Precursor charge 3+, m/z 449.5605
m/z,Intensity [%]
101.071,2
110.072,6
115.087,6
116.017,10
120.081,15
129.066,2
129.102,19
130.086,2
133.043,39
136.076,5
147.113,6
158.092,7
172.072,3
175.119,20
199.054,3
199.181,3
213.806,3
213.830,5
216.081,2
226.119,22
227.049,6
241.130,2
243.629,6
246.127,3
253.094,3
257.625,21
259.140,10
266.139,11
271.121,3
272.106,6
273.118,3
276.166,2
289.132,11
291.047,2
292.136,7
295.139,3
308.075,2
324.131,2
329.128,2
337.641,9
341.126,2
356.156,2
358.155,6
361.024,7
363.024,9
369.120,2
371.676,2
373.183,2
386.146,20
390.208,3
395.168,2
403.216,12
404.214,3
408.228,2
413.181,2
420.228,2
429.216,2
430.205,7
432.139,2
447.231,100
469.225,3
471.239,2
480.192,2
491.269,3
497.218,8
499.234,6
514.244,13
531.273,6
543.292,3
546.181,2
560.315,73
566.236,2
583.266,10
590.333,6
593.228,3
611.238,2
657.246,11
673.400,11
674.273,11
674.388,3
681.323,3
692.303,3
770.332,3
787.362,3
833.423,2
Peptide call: KC[Carbamidomethyl]PQC[Carbamidomethyl]LIGNTR
P(correct): 0.99
Chemical formula: C54H95N19O17S2
Calculated monoisotopic mass: 1345.6595 Da
Precursor error: +0.1 ppm
From protein: Uncharacterized protein (DPMN_031324, A0A9D4RH80)
Protein positions: 1301-1311
Labelled peaks: 101.071 [immonium Q] | 133.043 [immonium C(cam)] | 158.092 [y1-NH3] | 172.072 [int GN] | 175.119 [y1] | 226.119 [int PQ] | 257.625 [b4++] | 259.140 [y2-NH3] | 271.121 [b2-H2O] | 272.106 [b2-NH3] | 273.118 [int GNT] | 276.166 [y2] | 289.132 [b2] | 329.128 [b5-NH3++] | 337.641 [b5++] | 373.183 [y3-NH3] | 386.146 [int C[Carbamidomethyl]PQ] | 390.208 [y3] | 429.216 [y4-H2O] | 430.205 [y4-NH3] | 447.231 [y4] | 497.218 [b4-NH3] | 499.234 [int PQC[Carbamidomethyl]L] | 514.244 [b4] | 543.292 [y5-NH3] | 546.181 [int C[Carbamidomethyl]PQC[Carbamidomethyl]] | 560.315 [y5] | 657.246 [b5-NH3] | 673.400 [y6] | 674.273 [b5] | 770.332 [b6-NH3] | 787.362 [b6] | 833.423 [y7]

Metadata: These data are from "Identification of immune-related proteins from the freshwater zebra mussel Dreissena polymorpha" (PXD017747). The biological material was derived from Dreissena polymorpha. Protein digestion was performed with trypsin. Measured on Q Exactive HF.